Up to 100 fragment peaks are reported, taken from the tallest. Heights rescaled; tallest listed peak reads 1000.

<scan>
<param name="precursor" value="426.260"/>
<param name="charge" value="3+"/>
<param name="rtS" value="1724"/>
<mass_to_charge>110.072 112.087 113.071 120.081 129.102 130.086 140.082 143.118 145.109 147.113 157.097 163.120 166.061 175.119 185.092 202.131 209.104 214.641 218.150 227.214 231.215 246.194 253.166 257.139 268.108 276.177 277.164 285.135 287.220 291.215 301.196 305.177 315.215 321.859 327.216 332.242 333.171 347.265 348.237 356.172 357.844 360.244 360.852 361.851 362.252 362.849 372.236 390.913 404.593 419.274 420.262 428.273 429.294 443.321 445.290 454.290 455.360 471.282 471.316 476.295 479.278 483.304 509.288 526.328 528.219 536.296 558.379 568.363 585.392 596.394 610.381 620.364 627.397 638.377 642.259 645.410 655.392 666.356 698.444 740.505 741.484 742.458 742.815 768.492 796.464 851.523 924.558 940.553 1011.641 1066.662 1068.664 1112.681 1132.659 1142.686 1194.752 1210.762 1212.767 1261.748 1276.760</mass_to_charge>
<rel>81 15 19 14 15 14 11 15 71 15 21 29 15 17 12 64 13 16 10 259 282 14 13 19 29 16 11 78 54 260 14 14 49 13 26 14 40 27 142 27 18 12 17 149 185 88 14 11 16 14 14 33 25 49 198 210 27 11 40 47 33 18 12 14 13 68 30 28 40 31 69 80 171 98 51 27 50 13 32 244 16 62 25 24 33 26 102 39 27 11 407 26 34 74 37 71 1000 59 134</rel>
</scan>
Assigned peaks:
* 291.22 = y1
* 362.25 = y2
* 509.29 = y3
* 202.13 = b1
* 315.22 = b2
* 471.32 = b3
* 768.49 = b6
* 445.29 = y3-CH4SO
* 645.41 = y5-CH4SO
* 742.46 = y6-CH4SO
* 1011.64 = y8-CH4SO
* 454.29 = b3-NH3
* 276.18 = b4-NH3++
* 638.38 = b5-NH3
* 851.52 = b7-CH4SO
* 287.22 = a2
* 443.32 = a3
* 1276.76 = precursor
* 112.09 = imm(R-NH3)
* 145.11 = cleaved tag
Assignment: [iTRAQ4plex]-GIRPSLM[Oxidation]AK[iTRAQ4plex]
Posterior probability: 0.99
Could also be: none in contention
Mods: an iTRAQ 4-plex tag on the N-terminus, oxidation on M7 and an iTRAQ 4-plex tag on K9; Cleavages seen: 6 of 8; Protein match: Imidazoleglycerol-phosphate dehydratase (hisB, Q5F7D6); Protein positions: 54-62; Taxon: Neisseria gonorrhoeae; Measured neutral mass: 1275.758 Da; Residues the ladder does not order: P4-L6

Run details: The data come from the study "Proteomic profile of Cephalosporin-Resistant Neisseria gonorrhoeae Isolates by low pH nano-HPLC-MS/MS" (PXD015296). Taxonomy: Neisseria gonorrhoeae. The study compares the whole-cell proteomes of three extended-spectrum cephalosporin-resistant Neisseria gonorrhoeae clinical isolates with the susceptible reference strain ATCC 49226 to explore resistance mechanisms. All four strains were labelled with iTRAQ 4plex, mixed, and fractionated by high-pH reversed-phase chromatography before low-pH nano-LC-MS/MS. Recorded for this sample: material: cells; medium: GC agar; time: 20 h growth; extract: whole-cell lysate, tryptic peptides; itraq channels: reference strain ATCC 49226 (114) and three cephalosporin-resistant clinical isolates (115, 116, 117). Proteolysis was carried out with trypsin. The peptides were measured on Q Exactive.